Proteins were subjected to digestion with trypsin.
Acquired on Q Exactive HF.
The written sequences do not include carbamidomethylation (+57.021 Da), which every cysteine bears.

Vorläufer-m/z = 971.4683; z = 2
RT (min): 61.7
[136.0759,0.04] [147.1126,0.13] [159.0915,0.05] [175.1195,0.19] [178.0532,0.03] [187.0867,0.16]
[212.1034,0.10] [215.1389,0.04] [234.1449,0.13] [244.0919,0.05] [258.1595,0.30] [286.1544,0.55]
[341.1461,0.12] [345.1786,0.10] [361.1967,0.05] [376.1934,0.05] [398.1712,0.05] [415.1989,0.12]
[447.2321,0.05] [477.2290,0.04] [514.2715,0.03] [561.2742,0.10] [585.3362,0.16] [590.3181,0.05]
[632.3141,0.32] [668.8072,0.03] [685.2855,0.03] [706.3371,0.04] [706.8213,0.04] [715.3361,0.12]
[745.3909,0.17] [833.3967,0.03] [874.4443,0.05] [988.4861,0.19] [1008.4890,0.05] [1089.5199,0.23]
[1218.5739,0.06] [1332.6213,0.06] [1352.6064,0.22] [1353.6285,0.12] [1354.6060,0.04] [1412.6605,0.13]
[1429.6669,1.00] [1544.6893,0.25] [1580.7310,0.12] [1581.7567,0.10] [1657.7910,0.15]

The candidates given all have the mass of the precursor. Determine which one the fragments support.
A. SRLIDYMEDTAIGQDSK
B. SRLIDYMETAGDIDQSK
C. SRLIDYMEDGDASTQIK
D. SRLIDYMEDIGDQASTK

SRLIDYMETAGDIDQSK, labeled B. b and y ions matched: 5 for A, 9 for B, 3 for C and 4 for D.

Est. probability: 0.99
Marked peaks: 136.08 = imm Y, 147.11 = y1, 234.14 = y2, 345.18 = y3-17, 477.23 = y4, 585.34 = b5, 590.32 = y5, 833.40 = y8, 1008.49 = b8, 1352.61 = b12, 1580.73 = b14
Likely interfering peptide: VWLDPNETNEIANANSR, charge 2, m/z 971.97; its peaks: 175.12 = y1, 286.15 = b2, 376.19 = y3, 447.23 = y4, 561.27 = y5, 632.31 = y6, 745.39 = y7, 988.49 = y9, 1218.57 = y11, 1332.62 = y12, 1429.67 = y13, 1544.69 = y14